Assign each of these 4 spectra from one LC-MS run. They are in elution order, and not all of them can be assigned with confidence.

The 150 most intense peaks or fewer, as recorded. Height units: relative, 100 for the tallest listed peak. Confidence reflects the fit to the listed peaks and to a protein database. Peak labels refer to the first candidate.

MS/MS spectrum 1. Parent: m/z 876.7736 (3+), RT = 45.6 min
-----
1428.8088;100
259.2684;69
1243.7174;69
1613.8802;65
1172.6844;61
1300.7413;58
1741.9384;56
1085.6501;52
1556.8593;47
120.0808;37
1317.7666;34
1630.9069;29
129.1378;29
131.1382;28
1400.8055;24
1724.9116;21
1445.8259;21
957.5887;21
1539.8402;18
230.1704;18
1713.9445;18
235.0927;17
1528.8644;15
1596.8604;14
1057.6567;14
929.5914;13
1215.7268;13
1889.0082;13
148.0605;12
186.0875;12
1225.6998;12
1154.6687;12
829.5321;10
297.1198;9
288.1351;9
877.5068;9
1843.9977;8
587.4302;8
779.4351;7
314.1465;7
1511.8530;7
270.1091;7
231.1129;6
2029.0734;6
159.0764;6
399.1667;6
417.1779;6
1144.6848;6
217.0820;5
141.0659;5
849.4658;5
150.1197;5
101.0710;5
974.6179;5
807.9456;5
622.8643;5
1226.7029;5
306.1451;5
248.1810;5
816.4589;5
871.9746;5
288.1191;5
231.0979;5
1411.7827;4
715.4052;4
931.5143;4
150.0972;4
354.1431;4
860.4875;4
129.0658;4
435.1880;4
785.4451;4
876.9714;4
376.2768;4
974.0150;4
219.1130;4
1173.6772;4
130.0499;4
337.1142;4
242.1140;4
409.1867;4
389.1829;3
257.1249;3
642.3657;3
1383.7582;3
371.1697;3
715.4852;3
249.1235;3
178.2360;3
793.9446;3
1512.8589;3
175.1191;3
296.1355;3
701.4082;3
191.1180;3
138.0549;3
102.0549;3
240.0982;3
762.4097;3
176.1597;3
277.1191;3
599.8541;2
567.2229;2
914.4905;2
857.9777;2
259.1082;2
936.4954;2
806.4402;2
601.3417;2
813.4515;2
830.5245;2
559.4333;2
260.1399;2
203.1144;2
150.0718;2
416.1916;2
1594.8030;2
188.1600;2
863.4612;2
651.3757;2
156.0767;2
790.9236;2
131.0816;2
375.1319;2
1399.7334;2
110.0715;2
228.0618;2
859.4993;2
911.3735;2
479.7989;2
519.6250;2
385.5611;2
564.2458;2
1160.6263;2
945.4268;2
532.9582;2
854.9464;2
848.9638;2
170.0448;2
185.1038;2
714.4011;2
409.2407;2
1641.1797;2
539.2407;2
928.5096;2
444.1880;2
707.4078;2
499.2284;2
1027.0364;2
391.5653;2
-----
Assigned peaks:
101.0710 Imm-Q
102.0549 Imm-E
120.0808 Imm-F
129.0658 int. AG
129.1378 tag reporter
130.0499 y1-H2O
131.0816 int. SA-CO
131.1382 tag reporter
141.0659 int. SA-H2O
148.0605 y1
159.0764 int. SA
186.0875 int. GQ
191.1180 int. FA-CO
217.0820 y2-H2O
219.1130 int. FA
230.1704 cleaved tag
231.0979 int. TE
235.0927 y2
249.1235 int. EF-CO
257.1249 int. QQ
259.1082 int. EF-H2O
277.1191 int. EF
288.1191 y3-H2O
288.1351 int. FGT-H2O
306.1451 int. FGT
314.1465 int. GQQ
371.1697 int. QNQ
435.1880 y4-H2O
499.2284 int. QNQQ
559.4333 a1
587.4302 b1
642.3657 b8-NH3^2
715.4852 b2
829.5321 b3
929.5914 a4
936.4954 b13-NH3^2
957.5887 b4
1057.6567 a5
1085.6501 b5
1144.6848 a6
1154.6687 b6-H2O
1172.6844 b6
1215.7268 a7
1225.6998 b7-H2O
1226.7029 b7-H2O M+1
1243.7174 b7
1300.7413 b8
1400.8055 a9
1411.7827 b9-NH3
1428.8088 b9
1528.8644 a10
1539.8402 b10-NH3
1556.8593 b10
1596.8604 b11-NH3
1613.8802 b11
1713.9445 a12
1724.9116 b12-NH3
1741.9384 b12
1889.0082 b13
2029.0734 b15-H2O
Putative peptide: (+229.16)-K(+229.16)QNQQSAGQQGQFGTEFASE (confidence 0.99)
Modifications: a TMT 6/10/11-plex tag on the N-terminus and a TMT 6/10/11-plex tag on K1
Backbone bonds with an ion: 15 of 19
Residues whose order the peaks leave open: G14-A18

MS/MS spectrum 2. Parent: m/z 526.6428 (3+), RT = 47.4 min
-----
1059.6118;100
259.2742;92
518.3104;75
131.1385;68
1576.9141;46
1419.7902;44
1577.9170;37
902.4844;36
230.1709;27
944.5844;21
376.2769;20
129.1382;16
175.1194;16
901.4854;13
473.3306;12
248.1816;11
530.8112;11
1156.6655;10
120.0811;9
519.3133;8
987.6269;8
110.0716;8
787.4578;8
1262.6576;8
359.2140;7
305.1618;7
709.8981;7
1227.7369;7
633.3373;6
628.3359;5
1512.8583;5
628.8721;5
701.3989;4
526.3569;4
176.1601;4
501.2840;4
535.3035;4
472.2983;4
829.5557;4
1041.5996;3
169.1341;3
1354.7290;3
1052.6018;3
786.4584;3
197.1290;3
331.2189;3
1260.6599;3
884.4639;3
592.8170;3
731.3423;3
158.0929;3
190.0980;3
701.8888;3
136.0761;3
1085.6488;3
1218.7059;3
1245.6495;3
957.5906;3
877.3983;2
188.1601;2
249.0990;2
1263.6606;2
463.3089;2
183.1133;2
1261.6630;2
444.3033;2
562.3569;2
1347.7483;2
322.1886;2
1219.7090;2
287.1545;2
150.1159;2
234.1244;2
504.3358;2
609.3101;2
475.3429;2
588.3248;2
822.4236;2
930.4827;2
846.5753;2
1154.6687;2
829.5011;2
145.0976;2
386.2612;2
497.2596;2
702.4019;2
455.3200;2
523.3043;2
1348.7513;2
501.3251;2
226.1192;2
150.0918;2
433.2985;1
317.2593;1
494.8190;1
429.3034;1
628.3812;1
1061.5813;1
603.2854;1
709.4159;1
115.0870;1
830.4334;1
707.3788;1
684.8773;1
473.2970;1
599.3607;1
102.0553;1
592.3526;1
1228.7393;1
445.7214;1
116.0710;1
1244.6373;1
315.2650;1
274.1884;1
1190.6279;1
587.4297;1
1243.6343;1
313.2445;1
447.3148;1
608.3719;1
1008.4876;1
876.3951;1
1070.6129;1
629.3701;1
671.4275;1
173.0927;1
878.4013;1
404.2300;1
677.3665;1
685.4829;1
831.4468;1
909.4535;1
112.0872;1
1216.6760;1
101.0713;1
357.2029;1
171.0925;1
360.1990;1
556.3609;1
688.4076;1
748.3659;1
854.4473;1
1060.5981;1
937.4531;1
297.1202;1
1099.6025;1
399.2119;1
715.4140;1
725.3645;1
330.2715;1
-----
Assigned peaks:
102.0553 Imm-E
112.0872 Imm-R-NH3
120.0811 Imm-F
129.1382 tag reporter
131.1385 tag reporter
158.0929 y1-NH3
175.1194 y1
230.1709 cleaved tag
305.1618 y2-NH3
322.1886 y2
331.2189 a1
359.2140 b1
404.2300 y3-NH3
444.3033 a2
472.2983 b2
473.2970 b2 M+1
501.2840 y4-NH3
518.3104 y4
519.3133 y4 M+1
588.3248 int. K(+229.16)DD
633.3373 y5
731.3423 y6-NH3
748.3659 y6
829.5557 b3
944.5844 b4
1041.5996 b5-H2O
1059.6118 b5
1156.6655 b6
1218.7059 y8
1219.7090 y8 M+1
1576.9141 p
1577.9170 p M+1
Putative peptide: (+229.16)-EIK(+229.16)DDPVFR at M+1 (confidence 0.99)
Modifications: a TMT 6/10/11-plex tag on the N-terminus and a TMT 6/10/11-plex tag on K3
Backbone bonds with an ion: 8 of 8
Residues whose order the peaks leave open: none

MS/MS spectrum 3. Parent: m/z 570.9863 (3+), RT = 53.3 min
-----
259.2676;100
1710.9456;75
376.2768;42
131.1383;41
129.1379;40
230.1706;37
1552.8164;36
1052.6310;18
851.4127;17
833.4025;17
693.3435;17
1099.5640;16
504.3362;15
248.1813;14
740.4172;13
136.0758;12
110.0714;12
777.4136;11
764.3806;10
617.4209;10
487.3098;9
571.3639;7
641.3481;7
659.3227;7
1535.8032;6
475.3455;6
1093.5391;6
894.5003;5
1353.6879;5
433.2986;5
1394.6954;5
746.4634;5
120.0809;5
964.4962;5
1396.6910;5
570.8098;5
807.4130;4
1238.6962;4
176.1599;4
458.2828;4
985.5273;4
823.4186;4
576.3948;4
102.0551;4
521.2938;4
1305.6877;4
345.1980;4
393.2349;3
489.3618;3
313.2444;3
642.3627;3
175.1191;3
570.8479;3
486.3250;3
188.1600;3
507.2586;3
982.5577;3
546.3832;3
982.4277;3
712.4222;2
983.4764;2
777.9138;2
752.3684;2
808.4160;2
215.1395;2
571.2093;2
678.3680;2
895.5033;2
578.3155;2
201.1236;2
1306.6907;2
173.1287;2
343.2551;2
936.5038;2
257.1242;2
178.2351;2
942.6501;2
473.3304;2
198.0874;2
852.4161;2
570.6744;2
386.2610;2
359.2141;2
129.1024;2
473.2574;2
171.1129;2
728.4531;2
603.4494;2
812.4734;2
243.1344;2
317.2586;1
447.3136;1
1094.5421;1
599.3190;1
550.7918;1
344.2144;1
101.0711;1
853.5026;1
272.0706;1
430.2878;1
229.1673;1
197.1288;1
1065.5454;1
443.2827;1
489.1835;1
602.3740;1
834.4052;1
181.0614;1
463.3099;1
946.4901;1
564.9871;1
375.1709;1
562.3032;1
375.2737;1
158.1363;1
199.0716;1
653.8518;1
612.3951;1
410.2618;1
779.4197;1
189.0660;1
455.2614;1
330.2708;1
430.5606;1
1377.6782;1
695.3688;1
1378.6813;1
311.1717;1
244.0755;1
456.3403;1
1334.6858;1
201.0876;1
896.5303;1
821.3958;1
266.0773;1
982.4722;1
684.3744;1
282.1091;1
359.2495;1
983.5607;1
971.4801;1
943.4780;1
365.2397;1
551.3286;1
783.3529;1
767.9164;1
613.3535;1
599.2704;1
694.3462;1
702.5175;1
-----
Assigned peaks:
101.0711 Imm-Q
102.0551 Imm-E
129.1379 tag reporter
131.1383 tag reporter
136.0758 Imm-Y
230.1706 cleaved tag
359.2495 y1-NH3
365.2397 a1
376.2768 y1
393.2349 b1
486.3250 y2-H2O
487.3098 y2-NH3
504.3362 y2
521.2938 b2
578.3155 b3
617.4209 y3
693.3435 b4
694.3462 b4 M+1
728.4531 y4-H2O
746.4634 y4
764.3806 b5
823.4186 a6
833.4025 b6-H2O
834.4052 b6-H2O M+1
851.4127 b6
852.4161 b6 M+1
936.5038 a7
946.4901 b7-H2O
964.4962 b7
1065.5454 a8
1093.5391 b8
1094.5421 b8 M+1
1306.6907 a10
1334.6858 b10
Putative peptide: (+229.16)-YQGDASLELQK(+229.16) at M+1 (confidence 0.99)
Modifications: a TMT 6/10/11-plex tag on the N-terminus and a TMT 6/10/11-plex tag on K11
Backbone bonds with an ion: 10 of 10
Residues whose order the peaks leave open: none

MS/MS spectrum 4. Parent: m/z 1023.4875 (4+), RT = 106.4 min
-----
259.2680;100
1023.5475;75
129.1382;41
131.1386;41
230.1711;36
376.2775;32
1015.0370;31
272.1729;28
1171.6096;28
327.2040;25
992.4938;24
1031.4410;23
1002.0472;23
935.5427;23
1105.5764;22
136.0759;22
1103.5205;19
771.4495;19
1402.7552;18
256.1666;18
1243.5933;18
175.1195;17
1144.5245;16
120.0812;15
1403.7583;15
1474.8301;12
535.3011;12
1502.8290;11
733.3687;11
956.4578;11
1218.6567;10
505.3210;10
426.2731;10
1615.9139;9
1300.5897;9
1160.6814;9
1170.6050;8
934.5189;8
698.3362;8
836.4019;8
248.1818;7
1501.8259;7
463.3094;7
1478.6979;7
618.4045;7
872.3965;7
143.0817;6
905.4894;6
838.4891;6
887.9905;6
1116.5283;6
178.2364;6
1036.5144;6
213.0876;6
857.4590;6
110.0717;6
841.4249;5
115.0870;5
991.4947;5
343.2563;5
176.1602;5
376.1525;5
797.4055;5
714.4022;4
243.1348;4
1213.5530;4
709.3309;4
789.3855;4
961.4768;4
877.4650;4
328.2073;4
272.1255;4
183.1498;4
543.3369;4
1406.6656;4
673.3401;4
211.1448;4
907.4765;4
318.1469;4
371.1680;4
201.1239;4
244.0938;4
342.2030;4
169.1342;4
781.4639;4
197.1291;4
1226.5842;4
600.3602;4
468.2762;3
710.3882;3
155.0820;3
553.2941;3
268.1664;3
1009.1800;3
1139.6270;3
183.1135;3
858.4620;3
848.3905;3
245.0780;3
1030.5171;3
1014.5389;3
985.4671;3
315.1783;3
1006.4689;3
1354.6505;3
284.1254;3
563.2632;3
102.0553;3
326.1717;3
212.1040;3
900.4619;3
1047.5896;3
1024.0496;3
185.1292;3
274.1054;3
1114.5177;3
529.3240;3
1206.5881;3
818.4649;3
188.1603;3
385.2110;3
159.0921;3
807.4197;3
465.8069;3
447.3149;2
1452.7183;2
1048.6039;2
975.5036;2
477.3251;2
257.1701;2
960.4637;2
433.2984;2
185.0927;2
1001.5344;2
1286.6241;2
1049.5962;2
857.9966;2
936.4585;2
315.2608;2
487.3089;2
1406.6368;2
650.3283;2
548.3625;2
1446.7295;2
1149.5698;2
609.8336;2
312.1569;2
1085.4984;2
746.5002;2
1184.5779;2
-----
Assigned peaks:
102.0553 Imm-E
120.0812 Imm-F
129.1382 tag reporter
131.1386 tag reporter
136.0759 Imm-Y
230.1711 cleaved tag
315.2608 a1
343.2563 b1
376.2775 y1
468.2762 y6^2
487.3089 y2-H2O
505.3210 y2
618.4045 y3
781.4639 y4
838.4891 y5
841.4249 b5
887.9905 y14-H2O^2
935.5427 y6
1085.4984 b7
1139.6270 y8
1213.5530 b8
1300.5897 b9
Putative peptide: (+229.16)-IESLMDEQSFEEFNQGM(+15.99)LSENPLGFPGYLEK(+229.16) plus a potassium ion in place of a proton (+37.956 Da), site not determined (confidence 0.40)

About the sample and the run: Species: Bacillus subtilis PY79. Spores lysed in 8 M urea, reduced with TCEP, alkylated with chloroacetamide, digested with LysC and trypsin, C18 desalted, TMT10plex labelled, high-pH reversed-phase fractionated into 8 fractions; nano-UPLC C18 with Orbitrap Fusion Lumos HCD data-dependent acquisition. Sample conditions: strain: PY79; material: mature spores; extract: high pH reversed-phase peptide fraction; fraction: 3. The peptides result from digestion with trypsin.